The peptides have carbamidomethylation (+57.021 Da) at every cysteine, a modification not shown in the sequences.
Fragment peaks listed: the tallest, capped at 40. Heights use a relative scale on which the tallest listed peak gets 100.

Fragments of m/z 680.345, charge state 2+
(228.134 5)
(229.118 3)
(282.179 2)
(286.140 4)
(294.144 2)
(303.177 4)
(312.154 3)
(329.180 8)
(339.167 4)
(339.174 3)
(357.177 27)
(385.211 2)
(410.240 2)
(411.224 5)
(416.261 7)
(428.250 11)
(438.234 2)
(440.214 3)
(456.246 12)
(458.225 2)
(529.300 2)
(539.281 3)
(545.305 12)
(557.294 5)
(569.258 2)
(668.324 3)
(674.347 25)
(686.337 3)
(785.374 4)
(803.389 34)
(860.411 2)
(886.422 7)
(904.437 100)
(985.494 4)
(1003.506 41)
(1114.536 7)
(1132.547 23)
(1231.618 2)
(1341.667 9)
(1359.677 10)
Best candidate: AGVEVTEEELQR
How sure: 0.99
Modified residues: none; Formula: C56H94N16O23; Calculated monoisotopic mass: 1358.6678 Da; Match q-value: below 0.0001; Source protein: Trigger factor (tig, Q57DK9); Position in protein: 370-381; Protein's organism: Brucella abortus
Assignments: 303.177 [y2]; 416.261 [y3]; 545.305 [y4]; 674.347 [y5]; 803.389 [y6]; 904.437 [y7]; 1003.506 [y8]; 1132.547 [y9]; 1231.618 [y10]; 228.134 [b3]; 357.177 [b4]; 456.246 [b5]; 557.294 [b6]; 686.337 [b7]; 785.374 [y6-H2O]; 886.422 [y7-H2O]; 985.494 [y8-H2O]; 1114.536 [y9-H2O]; 339.167 [b4-H2O]; 438.234 [b5-H2O]; 539.281 [b6-H2O]; 668.324 [b7-H2O]; 329.180 [a4]; 428.250 [a5]; 529.300 [a6]; 1359.677 [prec]; 229.118 [int(VE)]; 286.140 [int(GVE)]; 385.211 [int(GVEV)]

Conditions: The sample was prepared from Brucella abortus. Conditions of this sample: material: cell lysate; extract: Strep-tag affinity pull-down of MpcA (MagStrep XT beads). Proteins were subjected to digestion with trypsin. Tandem mass spectra were obtained on timsTOF Pro.